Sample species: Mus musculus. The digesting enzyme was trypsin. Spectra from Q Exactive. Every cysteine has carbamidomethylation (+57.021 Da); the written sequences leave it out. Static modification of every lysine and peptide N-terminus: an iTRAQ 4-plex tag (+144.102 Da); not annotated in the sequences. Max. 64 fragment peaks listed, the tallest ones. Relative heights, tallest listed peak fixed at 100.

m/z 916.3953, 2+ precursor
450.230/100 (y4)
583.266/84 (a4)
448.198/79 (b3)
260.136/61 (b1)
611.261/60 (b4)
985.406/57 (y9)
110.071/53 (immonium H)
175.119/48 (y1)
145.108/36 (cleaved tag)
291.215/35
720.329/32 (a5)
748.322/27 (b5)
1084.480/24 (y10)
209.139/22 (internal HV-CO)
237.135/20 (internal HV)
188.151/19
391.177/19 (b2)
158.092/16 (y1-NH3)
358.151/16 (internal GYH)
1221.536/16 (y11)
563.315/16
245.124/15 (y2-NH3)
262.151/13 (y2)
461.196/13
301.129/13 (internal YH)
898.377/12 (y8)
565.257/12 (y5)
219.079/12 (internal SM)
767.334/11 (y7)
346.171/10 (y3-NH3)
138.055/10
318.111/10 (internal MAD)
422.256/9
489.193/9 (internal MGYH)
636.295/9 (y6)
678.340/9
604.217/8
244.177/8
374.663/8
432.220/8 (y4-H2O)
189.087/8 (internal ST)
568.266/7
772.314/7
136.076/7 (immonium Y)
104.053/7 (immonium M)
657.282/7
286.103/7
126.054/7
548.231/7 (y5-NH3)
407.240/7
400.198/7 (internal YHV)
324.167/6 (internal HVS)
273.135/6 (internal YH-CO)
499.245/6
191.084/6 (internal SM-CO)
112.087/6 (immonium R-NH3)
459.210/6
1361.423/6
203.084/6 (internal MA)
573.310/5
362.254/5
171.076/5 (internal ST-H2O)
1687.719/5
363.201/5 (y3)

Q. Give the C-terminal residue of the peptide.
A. Arginine, R.

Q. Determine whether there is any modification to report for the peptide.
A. No, none.

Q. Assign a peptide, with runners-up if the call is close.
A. DMGYHVSMMADSTSR
Probability correct: 99%